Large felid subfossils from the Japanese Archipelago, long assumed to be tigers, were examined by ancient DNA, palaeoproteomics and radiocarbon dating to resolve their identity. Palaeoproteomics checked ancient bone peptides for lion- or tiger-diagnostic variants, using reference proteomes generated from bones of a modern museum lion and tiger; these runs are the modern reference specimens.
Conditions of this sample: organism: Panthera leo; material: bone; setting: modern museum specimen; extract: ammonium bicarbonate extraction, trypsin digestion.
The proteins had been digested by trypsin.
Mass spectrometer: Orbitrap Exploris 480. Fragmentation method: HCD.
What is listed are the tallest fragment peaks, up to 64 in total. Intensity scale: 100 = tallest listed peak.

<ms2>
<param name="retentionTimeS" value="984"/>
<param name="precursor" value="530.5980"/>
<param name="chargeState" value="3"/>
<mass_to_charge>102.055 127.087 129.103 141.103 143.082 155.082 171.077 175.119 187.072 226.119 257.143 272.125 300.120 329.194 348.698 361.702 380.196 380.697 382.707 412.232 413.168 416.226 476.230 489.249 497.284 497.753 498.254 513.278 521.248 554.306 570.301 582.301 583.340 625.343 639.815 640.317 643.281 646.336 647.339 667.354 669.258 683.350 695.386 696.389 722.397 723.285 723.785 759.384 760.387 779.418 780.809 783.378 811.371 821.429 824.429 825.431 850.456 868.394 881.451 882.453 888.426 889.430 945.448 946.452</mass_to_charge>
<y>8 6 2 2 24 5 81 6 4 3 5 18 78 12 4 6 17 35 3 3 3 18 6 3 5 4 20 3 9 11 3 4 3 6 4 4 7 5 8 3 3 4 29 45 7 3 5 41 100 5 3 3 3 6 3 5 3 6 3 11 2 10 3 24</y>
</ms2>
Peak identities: 102.055 [E immonium], 175.119 [y1], 329.194 [y3], 361.702 [y8++], 497.284 [y5], 554.306 [y6], 625.343 [y7], 643.281 [b7], 722.397 [y8], 779.418 [y9], 783.378 [a9], 811.371 [b9], 850.456 [y10], 868.394 [b10]
First choice: GDRGEAGPAGPAGPAGPR
Probability correct: 90%
Formula: C65H104N24O23; Theoretical neutral mass: 1588.7706 Da; Precursor mass error: +1.0 ppm; Matched intensity: 11%; Cleavages seen: 9 of 17; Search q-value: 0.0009; Observed mass: 1588.772 Da; Specificity: one end was not made by the enzyme